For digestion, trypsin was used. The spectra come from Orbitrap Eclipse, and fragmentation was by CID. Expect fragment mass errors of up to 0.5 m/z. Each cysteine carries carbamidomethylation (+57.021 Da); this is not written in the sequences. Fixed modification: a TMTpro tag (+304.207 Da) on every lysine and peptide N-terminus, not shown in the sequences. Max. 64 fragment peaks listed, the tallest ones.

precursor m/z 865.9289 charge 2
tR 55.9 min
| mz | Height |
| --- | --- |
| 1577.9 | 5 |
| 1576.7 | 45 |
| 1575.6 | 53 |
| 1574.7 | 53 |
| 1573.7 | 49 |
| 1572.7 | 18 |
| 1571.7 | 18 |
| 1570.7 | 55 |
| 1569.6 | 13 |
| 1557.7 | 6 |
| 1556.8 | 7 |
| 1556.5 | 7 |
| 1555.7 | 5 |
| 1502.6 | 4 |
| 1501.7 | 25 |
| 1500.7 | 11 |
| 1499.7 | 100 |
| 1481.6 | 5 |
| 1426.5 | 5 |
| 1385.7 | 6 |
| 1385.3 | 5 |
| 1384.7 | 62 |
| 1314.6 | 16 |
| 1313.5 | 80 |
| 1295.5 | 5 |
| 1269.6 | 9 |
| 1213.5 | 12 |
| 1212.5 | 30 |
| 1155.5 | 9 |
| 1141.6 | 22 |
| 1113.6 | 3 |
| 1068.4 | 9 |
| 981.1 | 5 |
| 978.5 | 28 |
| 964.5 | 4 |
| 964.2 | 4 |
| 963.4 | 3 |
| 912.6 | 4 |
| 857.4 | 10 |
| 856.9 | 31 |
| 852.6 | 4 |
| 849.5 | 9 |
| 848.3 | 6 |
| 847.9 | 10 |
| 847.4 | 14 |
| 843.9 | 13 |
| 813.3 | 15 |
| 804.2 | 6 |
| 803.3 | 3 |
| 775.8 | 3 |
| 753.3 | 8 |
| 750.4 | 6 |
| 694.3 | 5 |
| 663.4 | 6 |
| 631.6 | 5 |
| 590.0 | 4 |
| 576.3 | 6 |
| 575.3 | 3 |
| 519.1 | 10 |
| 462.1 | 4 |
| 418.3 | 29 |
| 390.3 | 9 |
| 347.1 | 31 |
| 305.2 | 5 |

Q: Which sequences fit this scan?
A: LTGSSDLYQDDGR
Certainty: confident, 99%

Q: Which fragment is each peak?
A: 347.1 = y3; 390.3 = a1; 418.3 = b1; 462.1 = y4; 576.3 = b3; 663.4 = b4; 750.4 = b5; 753.3 = y6; 847.4 = b6-H2O; 849.5 = y7-NH3; 856.9 = parent-H2O++; 963.4 = y8-H2O; 964.5 = y8-NH3; 978.5 = b7; 1068.4 = y9; 1113.6 = a8; 1141.6 = b8; 1155.5 = y10; 1212.5 = y11; 1213.5 = y11 iso1; 1269.6 = b9; 1295.5 = y12-H2O; 1313.5 = y12; 1314.6 = y12 iso1; 1384.7 = b10; 1481.6 = b11-H2O; 1499.7 = b11; 1500.7 = b11 iso1; 1556.8 = b12; 1557.7 = b12 iso1

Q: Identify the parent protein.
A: Glycogen debranching enzyme (KY5_6311c, A0A291QHX7), residues 425 to 437; it is shared, with other genes numbering 1.